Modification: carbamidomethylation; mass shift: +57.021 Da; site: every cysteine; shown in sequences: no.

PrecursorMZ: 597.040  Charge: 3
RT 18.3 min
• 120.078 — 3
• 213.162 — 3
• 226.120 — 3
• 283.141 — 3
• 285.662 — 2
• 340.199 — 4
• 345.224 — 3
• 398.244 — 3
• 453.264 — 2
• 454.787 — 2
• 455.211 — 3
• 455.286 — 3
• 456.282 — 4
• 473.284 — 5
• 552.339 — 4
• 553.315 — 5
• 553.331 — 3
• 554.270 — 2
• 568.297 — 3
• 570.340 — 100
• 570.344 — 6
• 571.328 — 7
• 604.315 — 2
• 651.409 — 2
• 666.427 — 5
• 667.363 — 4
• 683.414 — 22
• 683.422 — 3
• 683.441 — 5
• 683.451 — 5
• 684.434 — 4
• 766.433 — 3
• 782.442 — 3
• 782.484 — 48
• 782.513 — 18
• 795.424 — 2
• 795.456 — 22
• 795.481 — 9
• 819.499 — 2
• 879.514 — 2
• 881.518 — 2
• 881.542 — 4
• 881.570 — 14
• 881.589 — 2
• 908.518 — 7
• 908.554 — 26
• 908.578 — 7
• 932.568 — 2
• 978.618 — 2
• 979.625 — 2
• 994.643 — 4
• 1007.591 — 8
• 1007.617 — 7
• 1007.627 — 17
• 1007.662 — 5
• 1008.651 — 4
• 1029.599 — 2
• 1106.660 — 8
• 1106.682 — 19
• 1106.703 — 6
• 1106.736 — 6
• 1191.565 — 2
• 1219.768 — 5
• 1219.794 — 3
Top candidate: LKVDPLEIVVIPQGIR [99%]
Modified residues: none
Calculated monoisotopic mass: 1788.0873 Da
Backbone bonds with an ion: 10 of 15
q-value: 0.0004
Ion assignments: 213.162 = internal IV | 226.120 = internal PQ | 283.141 = internal PQG | 345.224 = y3 | 455.286 = internal LEIV | 456.282 = b4 | 473.284 = y4 | 552.339 = internal PLEIV | 553.315 = y5-NH3 | 553.331 = b5 | 570.340 = y5 | 651.409 = internal PLEIVV | 666.427 = b6 | 683.422 = y6 | 782.484 = y7 | 795.456 = b7 | 881.570 = y8 | 908.554 = b8 | 979.625 = a9 | 994.643 = y9 | 1007.617 = b9 | 1106.660 = y10-NH3 | 1106.682 = b10 | 1219.768 = b11

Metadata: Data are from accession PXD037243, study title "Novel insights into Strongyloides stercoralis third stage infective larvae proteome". The material is from Strongyloides stercoralis. Recorded for this sample: material: infective third-stage larvae (iL3); time: 3 days agar plate culture; extract: RapiGest SF in TEAB lysate, tryptic digest. Digestion: trypsin. The spectra were recorded on TripleTOF 5600.